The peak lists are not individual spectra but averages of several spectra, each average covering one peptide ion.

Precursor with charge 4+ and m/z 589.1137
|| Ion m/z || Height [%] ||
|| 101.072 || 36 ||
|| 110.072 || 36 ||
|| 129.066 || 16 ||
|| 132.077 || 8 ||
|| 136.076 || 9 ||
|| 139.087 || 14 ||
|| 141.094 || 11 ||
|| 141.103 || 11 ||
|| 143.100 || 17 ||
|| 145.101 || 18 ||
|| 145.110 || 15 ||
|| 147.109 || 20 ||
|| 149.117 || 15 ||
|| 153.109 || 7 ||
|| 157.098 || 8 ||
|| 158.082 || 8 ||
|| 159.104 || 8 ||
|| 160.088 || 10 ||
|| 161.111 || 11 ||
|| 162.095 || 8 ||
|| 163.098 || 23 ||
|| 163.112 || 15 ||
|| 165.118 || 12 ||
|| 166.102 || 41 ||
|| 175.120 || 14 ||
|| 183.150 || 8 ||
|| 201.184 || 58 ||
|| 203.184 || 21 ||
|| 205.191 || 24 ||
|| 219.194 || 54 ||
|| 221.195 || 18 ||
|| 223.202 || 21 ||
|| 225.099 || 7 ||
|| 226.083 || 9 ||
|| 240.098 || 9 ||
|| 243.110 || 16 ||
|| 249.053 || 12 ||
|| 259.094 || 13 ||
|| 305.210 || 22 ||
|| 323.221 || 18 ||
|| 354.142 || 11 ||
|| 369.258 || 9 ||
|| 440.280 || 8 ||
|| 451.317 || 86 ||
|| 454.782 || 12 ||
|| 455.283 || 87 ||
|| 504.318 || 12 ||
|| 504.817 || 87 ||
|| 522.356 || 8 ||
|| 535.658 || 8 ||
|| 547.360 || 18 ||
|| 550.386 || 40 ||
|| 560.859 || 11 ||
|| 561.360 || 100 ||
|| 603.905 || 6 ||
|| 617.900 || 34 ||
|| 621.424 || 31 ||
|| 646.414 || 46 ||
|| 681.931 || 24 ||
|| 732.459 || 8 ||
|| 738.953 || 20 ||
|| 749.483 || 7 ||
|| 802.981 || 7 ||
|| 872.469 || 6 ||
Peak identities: 101.072 (immonium Q), 129.066 (internal GA), 243.110 (internal NQ), 305.210 (intact tag), 369.258 (b1++), 451.317 (y1), 455.283 (b3++), 504.817 (b4++), 550.386 (y2), 561.360 (b5++), 617.900 (b6++), 621.424 (y3), 646.414 (b7++), 681.931 (b8++), 732.459 (y4-NH3), 738.953 (b9++), 749.483 (y4), 802.981 (b10++)
Sequences that fit: {"(+304.21)-K(+304.21)GDVIIGANQQAVK(+304.21)": "very high"}
Modifications: an iTRAQ 8-plex tag on the N-terminus, an iTRAQ 8-plex tag on K1 and an iTRAQ 8-plex tag on K14
Molecular formula: C83[13C]21H181N28[15N]3O29
Explained intensity: 49%
Source protein: Periplasmic serine endoprotease DegP (degP, P0C0V0)
Residues: 429-442
Organism: Escherichia coli
Order taken from the database: G2-D3

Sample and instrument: The sample was sourced from Escherichia coli. Fragmentation: HCD.